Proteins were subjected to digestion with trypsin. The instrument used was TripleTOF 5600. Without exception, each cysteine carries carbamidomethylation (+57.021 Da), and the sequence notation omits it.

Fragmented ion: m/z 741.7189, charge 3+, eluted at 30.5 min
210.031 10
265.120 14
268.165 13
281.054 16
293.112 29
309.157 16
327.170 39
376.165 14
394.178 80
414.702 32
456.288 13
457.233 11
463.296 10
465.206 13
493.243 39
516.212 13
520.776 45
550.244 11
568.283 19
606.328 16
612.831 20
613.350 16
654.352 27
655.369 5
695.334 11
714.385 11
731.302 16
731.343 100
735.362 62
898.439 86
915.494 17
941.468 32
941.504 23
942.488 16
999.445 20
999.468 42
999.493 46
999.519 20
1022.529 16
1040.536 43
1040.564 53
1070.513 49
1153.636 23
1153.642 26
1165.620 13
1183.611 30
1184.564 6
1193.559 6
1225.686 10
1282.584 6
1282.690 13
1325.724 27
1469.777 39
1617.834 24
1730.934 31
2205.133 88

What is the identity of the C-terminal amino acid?
That is lysine (K).

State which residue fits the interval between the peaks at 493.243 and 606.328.
A difference of 113.085 is observed; it matches leucine or isoleucine (L/I), residue mass 113.084.

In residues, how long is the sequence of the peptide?
Peptide length = 20 residues.

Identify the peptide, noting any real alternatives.
PTQPGSYPIVLATYEIVCSK
Match probability: 99%

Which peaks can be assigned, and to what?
{"265.12": "internal TY", "309.16": "b3-H2O", "327.17": "b3", "376.17": "y3-H2O", "394.18": "y3", "493.24": "y4", "568.28": "b6", "606.33": "y5", "731.34": "b7", "735.36": "y6", "898.44": "y7", "941.47": "b9", "999.49": "y8", "1022.53": "b10-H2O", "1040.54": "b10", "1070.51": "y9", "1153.64": "b11", "1165.62": "y10-H2O", "1183.61": "y10", "1282.69": "y11", "1325.72": "b13", "1617.83": "b15", "1730.93": "b16"}